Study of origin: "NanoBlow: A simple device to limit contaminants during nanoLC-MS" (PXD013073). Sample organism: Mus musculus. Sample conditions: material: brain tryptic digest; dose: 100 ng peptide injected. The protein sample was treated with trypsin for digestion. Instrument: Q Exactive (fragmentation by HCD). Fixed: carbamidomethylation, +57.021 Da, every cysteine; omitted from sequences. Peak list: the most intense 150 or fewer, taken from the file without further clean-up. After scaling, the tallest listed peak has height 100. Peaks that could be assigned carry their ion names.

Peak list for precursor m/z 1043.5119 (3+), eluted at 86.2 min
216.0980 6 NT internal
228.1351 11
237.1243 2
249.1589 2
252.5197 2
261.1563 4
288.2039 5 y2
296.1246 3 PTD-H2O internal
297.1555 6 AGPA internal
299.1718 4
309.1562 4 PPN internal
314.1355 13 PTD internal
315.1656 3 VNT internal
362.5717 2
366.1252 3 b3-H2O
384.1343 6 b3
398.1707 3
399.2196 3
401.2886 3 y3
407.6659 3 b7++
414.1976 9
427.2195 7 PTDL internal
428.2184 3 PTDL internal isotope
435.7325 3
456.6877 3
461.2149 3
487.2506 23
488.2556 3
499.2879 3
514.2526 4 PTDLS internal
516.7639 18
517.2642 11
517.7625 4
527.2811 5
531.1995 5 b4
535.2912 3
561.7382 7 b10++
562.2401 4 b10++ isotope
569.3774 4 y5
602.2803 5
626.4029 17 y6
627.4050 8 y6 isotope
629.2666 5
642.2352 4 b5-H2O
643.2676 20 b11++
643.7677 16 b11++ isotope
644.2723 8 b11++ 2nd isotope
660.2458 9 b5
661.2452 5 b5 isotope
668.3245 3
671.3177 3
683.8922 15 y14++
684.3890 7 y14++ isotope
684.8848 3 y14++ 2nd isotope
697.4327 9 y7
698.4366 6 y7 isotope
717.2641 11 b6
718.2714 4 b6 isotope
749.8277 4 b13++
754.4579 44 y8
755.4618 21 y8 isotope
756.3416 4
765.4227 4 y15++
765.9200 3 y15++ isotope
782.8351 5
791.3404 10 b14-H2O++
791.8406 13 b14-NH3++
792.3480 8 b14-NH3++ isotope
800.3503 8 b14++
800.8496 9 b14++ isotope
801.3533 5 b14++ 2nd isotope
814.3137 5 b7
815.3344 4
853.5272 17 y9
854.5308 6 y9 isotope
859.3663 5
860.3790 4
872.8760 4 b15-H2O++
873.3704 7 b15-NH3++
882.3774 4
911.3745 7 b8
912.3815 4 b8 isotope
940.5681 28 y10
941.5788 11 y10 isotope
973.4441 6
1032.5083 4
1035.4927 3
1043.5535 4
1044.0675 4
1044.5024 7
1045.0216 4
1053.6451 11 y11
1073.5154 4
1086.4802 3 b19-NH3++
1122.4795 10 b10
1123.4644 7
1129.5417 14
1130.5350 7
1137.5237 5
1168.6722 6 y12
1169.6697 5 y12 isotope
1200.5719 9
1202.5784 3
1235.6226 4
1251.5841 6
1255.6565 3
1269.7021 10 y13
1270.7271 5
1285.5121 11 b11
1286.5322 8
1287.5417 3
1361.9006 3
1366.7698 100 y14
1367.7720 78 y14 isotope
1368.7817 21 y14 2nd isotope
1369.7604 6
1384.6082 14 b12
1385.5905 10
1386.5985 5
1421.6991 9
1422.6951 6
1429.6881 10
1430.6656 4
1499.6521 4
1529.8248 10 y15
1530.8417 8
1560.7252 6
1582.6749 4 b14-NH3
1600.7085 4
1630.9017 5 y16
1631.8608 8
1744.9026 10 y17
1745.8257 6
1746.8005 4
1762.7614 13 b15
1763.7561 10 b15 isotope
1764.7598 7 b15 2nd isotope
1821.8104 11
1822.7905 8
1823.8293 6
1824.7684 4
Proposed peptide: MDHFEGPPPNYVNTYPTDLSVGAGPAILR - high, 99%
Modifications: none; Monoisotopic mass: 3127.5073 Da; Precursor mass error: +2.1 ppm; Cleavages seen: 23 of 28; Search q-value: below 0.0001; Taxon: Mus musculus; Stretches of unproven order: M1-H3, P9-N10, P25-A26, L28-R29
Further peaks fit a co-eluting peptide: NIADLMTQAGVEELDPENK, 2+, precursor 1044.01. Ions: 228.1351 is b2 | 261.1563 is y2 | 299.1718 is b3 | 414.1976 is b4 | 487.2506 is y4 | 527.2811 is b5 | 602.2803 is y5 | 973.4441 is y8 | 1129.5417 is y10 | 1200.5719 is y11 | 1429.6881 is y13 | 1560.7252 is y14